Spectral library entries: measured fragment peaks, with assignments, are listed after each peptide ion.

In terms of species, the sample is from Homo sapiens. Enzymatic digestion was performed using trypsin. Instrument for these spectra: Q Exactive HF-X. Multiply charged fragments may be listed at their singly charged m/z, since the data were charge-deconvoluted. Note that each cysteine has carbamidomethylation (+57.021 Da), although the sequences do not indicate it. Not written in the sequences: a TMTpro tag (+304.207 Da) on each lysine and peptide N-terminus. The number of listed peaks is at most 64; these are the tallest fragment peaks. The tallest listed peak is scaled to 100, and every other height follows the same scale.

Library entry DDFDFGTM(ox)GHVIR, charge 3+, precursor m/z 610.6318
110.072|41 H immonium
112.087|2 R-NH3 immonium
113.071|3
120.081|100 F immonium
136.076|8
158.093|3 y1-NH3
159.077|3 internal-GT
167.093|2 internal-GH-CO
175.119|26 y1
185.092|2
195.088|4 internal-GH
212.103|3
230.170|11
232.177|2
233.180|4
235.108|4 internal-DF-CO
254.150|4
263.103|3 internal-DF
271.174|2 y2-NH3
287.193|2
288.204|11 y2
294.156|4 internal-GHV
300.444|2
305.214|12 intact tag
323.225|28
348.256|3
376.252|5
387.272|10 y3
388.291|3
418.299|4
420.242|8 b1
451.321|17
463.283|4
475.320|4
477.273|3
479.280|4
524.331|15 y4
535.269|37 b2
548.374|5
552.370|2
581.353|27 y5
616.363|3
636.368|3
638.373|4
654.342|4 a3
664.390|24 y6-CH4SO
676.433|2
682.337|13 b3
722.396|2
728.386|6 y6
732.460|2
747.429|5
765.437|7 y7-CH4SO
797.365|53 b4
804.447|6
822.459|23 y8-CH4SO
886.457|5 y8
952.515|2
969.529|3 y9-CH4SO
970.531|6
1001.459|5 b6
1084.556|4 y10-CH4SO
1123.699|2
1220.702|2
Estimated confidence: confident, 99%

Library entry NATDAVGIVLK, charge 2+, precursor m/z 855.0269
146.097|10
169.134|12
171.113|6
197.129|7
230.170|34
232.177|8
233.180|12
257.129|7
266.186|10
275.139|51
285.123|15
294.181|28
303.134|24
305.214|19 intact tag
311.208|8
325.187|16
386.171|8
388.288|14
404.182|7
419.258|35 b1
422.240|38
451.320|86 y1
462.300|8 a2
465.281|11
490.295|12 b2
493.277|16
508.343|18
532.342|9
536.319|7
562.352|12
564.315|12
564.405|33 y2
579.379|26
591.343|9 b3
621.427|9
660.402|8
663.473|27 y3
706.370|53 b4
727.377|6
742.443|42
747.432|8
777.408|43 b5
813.479|30
833.579|32 y5
848.479|9 a6
876.476|39 b6
884.517|32
933.497|46 b7
989.558|19
995.547|8
1003.685|14 y7
1012.577|13
1018.586|10 a8
1046.580|36 b8
1088.627|16
1145.651|20 b9
1150.627|29
1201.713|8
1208.697|12
1258.735|9 b10
1305.749|100
1547.911|44
1551.920|47
1709.047|67 parent
Estimated confidence: confident, 99%